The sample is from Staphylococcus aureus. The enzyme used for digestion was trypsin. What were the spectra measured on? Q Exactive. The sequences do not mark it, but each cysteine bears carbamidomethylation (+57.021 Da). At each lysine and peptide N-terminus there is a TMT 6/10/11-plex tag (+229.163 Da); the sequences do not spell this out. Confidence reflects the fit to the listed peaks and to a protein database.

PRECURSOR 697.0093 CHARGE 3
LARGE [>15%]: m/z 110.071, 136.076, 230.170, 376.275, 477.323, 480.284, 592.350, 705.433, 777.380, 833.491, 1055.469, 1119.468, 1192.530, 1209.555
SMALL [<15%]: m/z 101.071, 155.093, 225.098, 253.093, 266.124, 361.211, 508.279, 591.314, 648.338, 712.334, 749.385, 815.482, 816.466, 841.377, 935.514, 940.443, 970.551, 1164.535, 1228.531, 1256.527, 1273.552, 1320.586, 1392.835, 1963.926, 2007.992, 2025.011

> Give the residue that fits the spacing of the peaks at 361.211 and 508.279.
The gap equals 147.068 and corresponds to phenylalanine (F), which has a residue mass of 147.068.

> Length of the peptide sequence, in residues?
Residue count: 13.

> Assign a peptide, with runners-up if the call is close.
* MFM[+15.9949]GEYDHQLDTK - 0.99

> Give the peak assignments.
101.071 = imm Q | 110.071 = imm H | 136.076 = imm Y | 225.098 = int(DH-CO) | 230.170 = cleaved tag | 253.093 = int(DH) | 266.124 = int(HQ) | 361.211 = b(1) | 376.275 = y(1) | 477.323 = y(2) | 480.284 = a(2) | 508.279 = b(2) | 591.314 = b(3)-CH4SO | 592.350 = y(3) | 648.338 = b(4)-CH4SO | 705.433 = y(4) | 712.334 = b(4) | 777.380 = b(5)-CH4SO | 815.482 = y(5)-H2O | 816.466 = y(5)-NH3 | 833.491 = y(5) | 841.377 = b(5) | 940.443 = b(6)-CH4SO | 970.551 = y(6) | 1055.469 = b(7)-CH4SO | 1119.468 = b(7) | 1192.530 = b(8)-CH4SO | 1228.531 = a(8) | 1256.527 = b(8) | 1320.586 = b(9)-CH4SO

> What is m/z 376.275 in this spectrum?
mz=376.275; ion=y(1); description=the last residue (K), charge 1+

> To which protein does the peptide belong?
Transcriptional regulator MraZ (mraZ, O07319), residues 1 to 13; the same sequence is also encoded elsewhere (other genes: 1).